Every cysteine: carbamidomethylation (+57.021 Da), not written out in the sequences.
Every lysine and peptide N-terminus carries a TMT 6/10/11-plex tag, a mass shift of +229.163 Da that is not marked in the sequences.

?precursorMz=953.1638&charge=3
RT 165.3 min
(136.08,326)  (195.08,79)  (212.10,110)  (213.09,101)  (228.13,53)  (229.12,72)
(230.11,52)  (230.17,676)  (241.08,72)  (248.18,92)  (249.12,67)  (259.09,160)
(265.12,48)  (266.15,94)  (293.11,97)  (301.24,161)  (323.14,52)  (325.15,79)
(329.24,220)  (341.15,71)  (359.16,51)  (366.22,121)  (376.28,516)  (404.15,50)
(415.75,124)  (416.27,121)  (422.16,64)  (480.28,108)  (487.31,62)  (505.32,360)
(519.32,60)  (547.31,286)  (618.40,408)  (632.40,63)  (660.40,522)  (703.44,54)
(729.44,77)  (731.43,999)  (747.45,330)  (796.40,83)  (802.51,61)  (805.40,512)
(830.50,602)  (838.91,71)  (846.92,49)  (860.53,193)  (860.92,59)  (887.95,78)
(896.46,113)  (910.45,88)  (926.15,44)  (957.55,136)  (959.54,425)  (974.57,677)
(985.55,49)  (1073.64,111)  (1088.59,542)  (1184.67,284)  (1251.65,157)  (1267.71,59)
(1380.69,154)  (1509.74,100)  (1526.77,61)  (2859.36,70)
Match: VSMLAVEEYEEM(+15.99)QVNLELEK
Chance of being right: 90%
PTMs: oxidation on M12
Monoisotopic mass: 2856.4542 Da
Bond coverage: 18 of 19
Protein match: Shootin-1 (SHTN1, A0MZ66)
Location: 206-225
Fragment ions: {"y1": 376.28, "y2": 505.32, "y3": 618.40, "y4": 747.45, "y5": 860.53, "y6": 974.57, "y7": 1073.64, "b1": 329.24, "b2": 416.27, "b3": 547.31, "b4": 660.40, "b5": 731.43, "b6": 830.50, "b7": 959.54, "b8": 1088.59, "b9": 1251.65, "b10": 1380.69, "b11": 1509.74, "y2-H2O": 487.31, "y4-H2O": 729.44, "y6-NH3": 957.55, "y8-NH3": 1184.67, "a1": 301.24, "a3": 519.32, "a4": 632.40, "a5": 703.44, "a6": 802.51, "internal-QV": 228.13, "internal-VE": 229.12, "internal-EE-H2O": 241.08, "internal-EE": 259.09, "internal-EY-CO": 265.12, "internal-EY": 293.11, "internal-EEY-H2O": 404.15, "internal-EEY": 422.16, "Y immonium": 136.08, "tag ion": 230.17}

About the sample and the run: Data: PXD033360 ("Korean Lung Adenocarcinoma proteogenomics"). Source organism: Homo sapiens. Experimental condition: material: lung tissue; clinical group: never-smoker lung adenocarcinoma without EGFR or ALK alteration; extract: tryptic peptides, high-pH reversed-phase fraction, global proteome; fraction: 9. Enzymatic digestion was performed using trypsin. Tandem mass spectra were obtained on Q Exactive by means of HCD fragmentation.